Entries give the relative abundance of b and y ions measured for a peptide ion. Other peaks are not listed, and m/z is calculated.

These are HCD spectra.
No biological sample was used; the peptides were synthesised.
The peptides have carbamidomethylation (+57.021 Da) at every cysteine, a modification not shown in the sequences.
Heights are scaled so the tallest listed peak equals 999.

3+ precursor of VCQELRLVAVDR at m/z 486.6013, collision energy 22
175.119(70) y1
260.106(220) b2
389.214(30) y3
393.700(60) b6^2
414.756(40) y7^2
450.242(110) b7^2
460.251(150) y4
471.298(100) y8^2
499.776(80) b8^2
517.208(20) b4
535.295(30) b9^2
535.819(150) y9^2
559.320(40) y5
599.849(999) y10^2
642.342(10) b11^2
679.864(659) y11^2
899.477(30) b7

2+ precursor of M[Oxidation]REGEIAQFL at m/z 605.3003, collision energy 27
132.102(120) y1
279.170(480) y2
366.671(80) b6^2
402.189(140) b7^2
466.219(170) b8^2
619.250(140) b5
732.334(300) b6
803.372(310) b7
931.430(999) b8
1078.499(120) b9

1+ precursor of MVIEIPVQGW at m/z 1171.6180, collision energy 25
231.116(20) b2
344.200(30) b3
390.177(70) y3
473.243(240) b4
586.298(999) y5
683.380(20) b6
699.382(70) y6
782.448(30) b7
910.507(50) b8
967.528(30) b9

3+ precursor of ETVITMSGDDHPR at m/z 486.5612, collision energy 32
175.119(70) y1
205.119(10) y3^2
231.098(70) b2
272.172(260) y2
330.166(30) b3
348.657(60) y6^2
392.173(270) y7^2
409.231(330) y3
457.693(220) y8^2
508.217(250) y9^2
524.258(140) y4
564.759(60) y10^2
639.284(60) y5
696.306(290) y6
783.338(999) y7
914.378(240) y8
1015.426(190) y9

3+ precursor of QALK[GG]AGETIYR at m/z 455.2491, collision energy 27
175.119(120) y1
200.103(50) b2
226.137(40) y3^2
276.661(100) y4^2
313.187(60) b3
313.685(10) b5^2
338.182(659) y2
341.182(10) y5^2
369.693(20) y6^2
451.266(519) y3
526.280(130) y8^2
552.314(999) y4
555.325(10) b4
582.822(100) y9^2
595.314(20) b10^2
618.341(20) y10^2
626.362(10) b5
681.357(250) y5
683.383(10) b6
738.378(480) y6
809.415(270) y7
812.426(10) b7

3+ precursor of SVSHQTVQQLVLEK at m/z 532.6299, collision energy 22
147.113(130) y1
187.108(470) b2
276.155(130) y2
301.200(50) y5^2
320.656(300) b6^2
365.229(140) y6^2
370.190(559) b7^2
389.239(380) y3
411.199(40) b4
429.258(599) y7^2
434.220(719) b8^2
478.792(80) y8^2
488.308(659) y4
498.249(659) b9^2
539.257(70) b5
554.791(380) b10^2
593.346(10) y10^2
601.392(659) y5
604.325(140) b11^2
640.305(529) b6
660.867(40) b12^2
661.875(30) y11^2
705.391(999) y12^2
725.388(30) b13^2
729.451(809) y6
739.373(480) b7
754.925(30) y13^2
857.509(909) y7
867.432(140) b8
956.578(20) y8
995.490(70) b9
1185.684(10) y10

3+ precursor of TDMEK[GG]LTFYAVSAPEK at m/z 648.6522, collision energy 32
147.113(110) y1
187.108(20) y3^2
217.082(280) b2
276.155(40) y2
315.676(20) y6^2
348.122(50) b3
373.208(999) y3
444.245(280) y4
477.165(80) b4
531.277(659) y5
630.346(599) y6
701.383(789) y7
719.303(90) b5
734.396(30) y12^2
832.387(90) b6
864.446(430) y8
933.435(90) b7
1011.515(160) y9
1080.503(100) b8
1112.562(120) y10
1225.646(60) y11
1314.604(20) b10

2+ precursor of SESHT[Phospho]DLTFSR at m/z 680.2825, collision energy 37
175.119(480) y1
217.082(519) b2
262.151(140) y2
409.219(290) y3
441.173(160) b4
510.267(440) y4
528.729(220) y8^2
572.245(160) y9^2
623.351(979) y5
737.214(110) b6
738.378(999) y6
919.392(90) y7

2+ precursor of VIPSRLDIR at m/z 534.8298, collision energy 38
175.119(300) y1
213.160(30) b2
288.203(999) y2
428.754(90) y7^2
516.314(10) y4
781.457(599) b7
856.500(80) y7